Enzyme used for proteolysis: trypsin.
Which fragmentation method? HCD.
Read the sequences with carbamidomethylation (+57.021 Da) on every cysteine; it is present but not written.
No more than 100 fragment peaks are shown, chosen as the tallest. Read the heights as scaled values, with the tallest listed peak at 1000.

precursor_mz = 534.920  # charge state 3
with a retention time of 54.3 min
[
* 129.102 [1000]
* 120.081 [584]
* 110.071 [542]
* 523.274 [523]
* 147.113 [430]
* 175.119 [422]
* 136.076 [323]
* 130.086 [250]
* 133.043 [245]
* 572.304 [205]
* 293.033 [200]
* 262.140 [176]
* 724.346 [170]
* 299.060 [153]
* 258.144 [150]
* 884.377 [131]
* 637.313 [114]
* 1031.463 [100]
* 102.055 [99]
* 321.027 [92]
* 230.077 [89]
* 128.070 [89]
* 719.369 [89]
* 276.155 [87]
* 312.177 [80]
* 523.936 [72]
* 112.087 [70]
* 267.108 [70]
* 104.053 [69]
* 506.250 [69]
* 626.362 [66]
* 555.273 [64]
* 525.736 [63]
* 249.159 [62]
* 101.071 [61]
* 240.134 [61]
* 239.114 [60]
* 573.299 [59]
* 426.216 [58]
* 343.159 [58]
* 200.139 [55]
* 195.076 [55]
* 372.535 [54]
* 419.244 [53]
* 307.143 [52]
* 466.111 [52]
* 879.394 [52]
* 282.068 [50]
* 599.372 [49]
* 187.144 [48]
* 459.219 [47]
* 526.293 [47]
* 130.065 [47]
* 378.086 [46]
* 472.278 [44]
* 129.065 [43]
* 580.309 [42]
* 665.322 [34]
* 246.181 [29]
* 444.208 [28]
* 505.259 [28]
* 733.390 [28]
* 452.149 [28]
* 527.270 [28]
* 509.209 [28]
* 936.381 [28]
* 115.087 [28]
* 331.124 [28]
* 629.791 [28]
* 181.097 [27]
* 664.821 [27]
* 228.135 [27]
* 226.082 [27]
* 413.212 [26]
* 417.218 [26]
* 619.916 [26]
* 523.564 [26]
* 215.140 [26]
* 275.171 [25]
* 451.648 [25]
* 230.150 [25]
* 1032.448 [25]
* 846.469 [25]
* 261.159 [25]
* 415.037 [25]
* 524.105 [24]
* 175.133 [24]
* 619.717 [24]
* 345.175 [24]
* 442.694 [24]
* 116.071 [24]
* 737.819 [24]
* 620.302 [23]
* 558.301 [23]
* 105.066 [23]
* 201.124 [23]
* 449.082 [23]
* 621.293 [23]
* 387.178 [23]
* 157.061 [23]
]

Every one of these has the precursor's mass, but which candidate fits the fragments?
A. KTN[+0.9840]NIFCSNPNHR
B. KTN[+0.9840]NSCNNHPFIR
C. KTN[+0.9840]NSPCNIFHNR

A, peptide KTN[+0.9840]NIFCSNPNHR. Match counts for b and y ions: 17 for A, 6 for B and 8 for C.

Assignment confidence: confident, 98%
Fragment matches:
175.119 y1
312.177 y2
426.216 y3
523.274 y4
262.140 y4^2+
637.313 y5
724.346 y6
884.377 y7
442.694 y7^2+
629.791 y10^2+
737.819 y12^2+
230.150 b2
345.175 b3
459.219 b4
572.304 b5
719.369 b6
879.394 b7
505.259 y4-H2O
506.250 y4-NH3
555.273 b5-NH3
331.124 int(TN[+0.9840]N)
343.159 int(N[+0.9840]NI)
444.208 int(TN[+0.9840]NI)
110.071 immonium H
112.087 immonium R-NH3
120.081 immonium F
133.043 immonium C(cam)